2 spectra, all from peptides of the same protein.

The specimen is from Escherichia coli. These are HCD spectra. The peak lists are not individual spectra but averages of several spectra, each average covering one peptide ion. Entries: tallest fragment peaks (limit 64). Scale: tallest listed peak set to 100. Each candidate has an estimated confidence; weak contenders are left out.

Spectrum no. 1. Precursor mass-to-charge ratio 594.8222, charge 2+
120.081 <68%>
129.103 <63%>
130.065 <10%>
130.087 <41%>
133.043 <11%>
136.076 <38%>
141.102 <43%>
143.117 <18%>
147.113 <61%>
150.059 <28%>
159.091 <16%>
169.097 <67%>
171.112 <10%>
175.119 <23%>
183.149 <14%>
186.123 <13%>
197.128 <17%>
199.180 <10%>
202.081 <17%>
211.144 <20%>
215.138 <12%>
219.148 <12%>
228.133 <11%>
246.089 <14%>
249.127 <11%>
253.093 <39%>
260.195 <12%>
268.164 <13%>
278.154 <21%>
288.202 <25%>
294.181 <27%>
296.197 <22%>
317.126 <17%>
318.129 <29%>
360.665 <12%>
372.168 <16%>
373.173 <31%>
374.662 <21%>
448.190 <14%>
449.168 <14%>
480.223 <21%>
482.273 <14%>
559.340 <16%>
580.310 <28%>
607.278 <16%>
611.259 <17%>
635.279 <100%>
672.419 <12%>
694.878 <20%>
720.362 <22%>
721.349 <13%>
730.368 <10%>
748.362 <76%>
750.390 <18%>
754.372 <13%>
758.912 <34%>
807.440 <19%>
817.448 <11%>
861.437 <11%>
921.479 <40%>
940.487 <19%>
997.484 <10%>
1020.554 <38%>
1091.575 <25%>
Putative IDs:
- PAVNNIYELR: very high
Peak labels:
136.076  imm. Y
141.102  a2
169.097  b2
175.119  y1
268.164  b3
288.202  y2
580.310  y4
754.372  b7-H2O
807.440  y6
921.479  y7
997.484  b9-NH3
1020.554  y8
1091.575  y9

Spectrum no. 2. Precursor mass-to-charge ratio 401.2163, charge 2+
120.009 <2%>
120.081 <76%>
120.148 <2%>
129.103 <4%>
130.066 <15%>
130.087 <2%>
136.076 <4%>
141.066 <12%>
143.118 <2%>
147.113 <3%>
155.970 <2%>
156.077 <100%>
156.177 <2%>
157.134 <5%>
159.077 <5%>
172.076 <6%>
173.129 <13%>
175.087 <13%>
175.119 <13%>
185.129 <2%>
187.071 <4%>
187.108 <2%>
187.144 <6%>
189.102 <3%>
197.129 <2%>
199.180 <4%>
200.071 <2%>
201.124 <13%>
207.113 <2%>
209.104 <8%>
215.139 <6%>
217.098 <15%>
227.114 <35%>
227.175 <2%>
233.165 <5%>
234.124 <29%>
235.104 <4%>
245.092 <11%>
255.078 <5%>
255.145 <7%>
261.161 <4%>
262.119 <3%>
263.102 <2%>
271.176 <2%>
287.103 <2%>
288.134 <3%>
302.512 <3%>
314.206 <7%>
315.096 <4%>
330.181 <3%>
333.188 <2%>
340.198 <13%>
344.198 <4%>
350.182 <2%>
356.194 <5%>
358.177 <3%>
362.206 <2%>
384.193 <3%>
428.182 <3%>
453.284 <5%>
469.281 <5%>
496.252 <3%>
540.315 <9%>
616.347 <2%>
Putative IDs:
- NFSIIAH: very high
Peak labels:
120.081  imm. F
156.077  y1
157.134  internal IA-CO
173.129  internal SI-CO
185.129  internal IA
199.180  internal II-CO
201.124  internal SI
207.113  internal FS-CO
209.104  y2-H2O
217.098  internal FS-H2O
227.114  y2
227.175  internal II
234.124  a2
235.104  internal FS
245.092  b2-NH3
262.119  b2
314.206  internal SII
340.198  y3
344.198  y6++
453.284  y4
540.315  y5

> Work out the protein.
Elongation factor 4 (lepA, P60785).

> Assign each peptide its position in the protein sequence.
NFSIIAH (6-12), PAVNNIYELR (391-400).

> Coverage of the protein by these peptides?
Of 599 residues, they cover 17 (3%).